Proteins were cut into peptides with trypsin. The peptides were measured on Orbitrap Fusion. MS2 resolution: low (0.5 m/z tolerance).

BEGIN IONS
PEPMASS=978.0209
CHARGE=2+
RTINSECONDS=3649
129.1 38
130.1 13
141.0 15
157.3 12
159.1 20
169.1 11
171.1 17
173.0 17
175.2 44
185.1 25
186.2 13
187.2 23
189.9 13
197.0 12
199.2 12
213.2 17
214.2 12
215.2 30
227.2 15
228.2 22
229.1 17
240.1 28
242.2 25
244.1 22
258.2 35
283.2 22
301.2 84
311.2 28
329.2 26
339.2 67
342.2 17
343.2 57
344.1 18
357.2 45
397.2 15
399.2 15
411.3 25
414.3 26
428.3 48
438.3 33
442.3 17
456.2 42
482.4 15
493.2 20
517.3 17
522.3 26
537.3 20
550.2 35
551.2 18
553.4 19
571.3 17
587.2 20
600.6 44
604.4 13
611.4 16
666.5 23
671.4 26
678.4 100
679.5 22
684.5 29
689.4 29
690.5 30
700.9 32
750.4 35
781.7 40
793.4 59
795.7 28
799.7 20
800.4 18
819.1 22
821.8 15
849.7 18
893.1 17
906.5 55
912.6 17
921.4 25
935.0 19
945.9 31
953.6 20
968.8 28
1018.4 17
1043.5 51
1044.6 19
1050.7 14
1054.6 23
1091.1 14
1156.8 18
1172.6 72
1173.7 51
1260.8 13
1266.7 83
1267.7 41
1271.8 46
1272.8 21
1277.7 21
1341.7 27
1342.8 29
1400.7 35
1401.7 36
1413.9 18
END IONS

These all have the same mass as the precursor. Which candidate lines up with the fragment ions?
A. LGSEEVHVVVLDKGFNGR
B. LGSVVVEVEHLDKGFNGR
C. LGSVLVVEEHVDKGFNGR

(B)
Per candidate, the matched b and y ions number 12 for A, 25 for B and 13 for C.

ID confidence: secure, 99%
Annotation: y1 175.2, y4 493.2, y5 550.2, y6 678.4, y7 793.4, y8 906.5, y9 1043.5, y9^2 522.3, y10 1172.6, y11 1271.8, y12 1400.7, y12^2 700.9, y13^2 750.4, y15^2 849.7, y16^2 893.1, b2 171.1, b3 258.2, b4 357.2, b5 456.2, b7 684.5, b9 912.6, b12 1277.7, y2-NH3 215.2, b3-H2O 240.1, b4-H2O 339.2, b5-H2O 438.3, b6-H2O 537.3, b7-H2O 666.5, a5 428.3, y3-NH3 or a4 329.2, y6 iso1 679.5, y9 iso1 1044.6, y10 iso1 1173.7, y11 iso1 1272.8, y12 iso1 1401.7